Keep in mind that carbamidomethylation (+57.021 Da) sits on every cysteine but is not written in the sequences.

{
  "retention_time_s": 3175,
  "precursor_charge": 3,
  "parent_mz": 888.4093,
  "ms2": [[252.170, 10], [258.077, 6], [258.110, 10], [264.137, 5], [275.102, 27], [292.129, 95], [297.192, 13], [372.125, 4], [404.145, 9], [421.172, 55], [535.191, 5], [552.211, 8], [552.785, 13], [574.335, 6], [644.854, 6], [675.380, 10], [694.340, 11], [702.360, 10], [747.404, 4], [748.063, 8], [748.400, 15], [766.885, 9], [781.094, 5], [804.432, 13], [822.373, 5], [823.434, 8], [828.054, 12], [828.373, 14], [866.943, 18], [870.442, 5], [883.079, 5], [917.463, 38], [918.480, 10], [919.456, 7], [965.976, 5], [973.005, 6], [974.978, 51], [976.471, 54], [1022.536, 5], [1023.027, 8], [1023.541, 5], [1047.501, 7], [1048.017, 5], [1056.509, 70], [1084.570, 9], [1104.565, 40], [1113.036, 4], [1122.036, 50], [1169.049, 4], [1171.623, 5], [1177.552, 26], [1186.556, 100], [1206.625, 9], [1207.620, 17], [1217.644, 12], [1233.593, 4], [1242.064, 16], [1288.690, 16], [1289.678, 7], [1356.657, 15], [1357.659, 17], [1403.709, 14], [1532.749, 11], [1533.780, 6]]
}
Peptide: YQEMYDTSLEDAIKGDETGTLQR
Match probability: 0.99
PTMs: none
Formula: C112H175N29O44S
Theoretical neutral mass: 2662.2068 Da
Intensity explained: 77%
Bonds covered: 17 of 22
Organism: Psylliodes chrysocephalus
Measured neutral mass: 2662.206 Da
Residues the ladder does not order: Y1-Q2, G19-R23
Peaks accounted for: y5 at 574.34, y6 at 675.38, y7 at 804.43, y8 at 919.46, y9 at 976.47, y10 at 1104.57, y10(2+) at 552.79, y11 at 1217.64, y12 at 1288.69, y12(2+) at 644.85, y13 at 1403.71, y13(2+) at 702.36, y14 at 1532.75, y14(2+) at 766.89, y15(2+) at 823.43, y16(2+) at 866.94, y17(2+) at 917.46, y18(2+) at 974.98, y19(2+) at 1056.51, y20(2+) at 1122.04, y21(2+) at 1186.56, b2 at 292.13, b3 at 421.17, b4 at 552.21, y18-H2O(2+) at 965.98, y19-H2O(2+) at 1047.50, y20-H2O(2+) at 1113.04, y21-H2O(2+) at 1177.55, y22-NH3(2+) at 1242.06, b2-NH3 at 275.10, b3-NH3 at 404.15, b4-NH3 at 535.19, a2 at 264.14, int(QE) at 258.11

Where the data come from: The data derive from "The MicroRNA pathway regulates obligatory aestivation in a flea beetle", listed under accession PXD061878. Sample source (organism): Psylliodes chrysocephalus. Experimental condition: material: whole body, adult females (pool of 4). The protease here was trypsin. MS instrument: Q Exactive | fragmentation: HCD.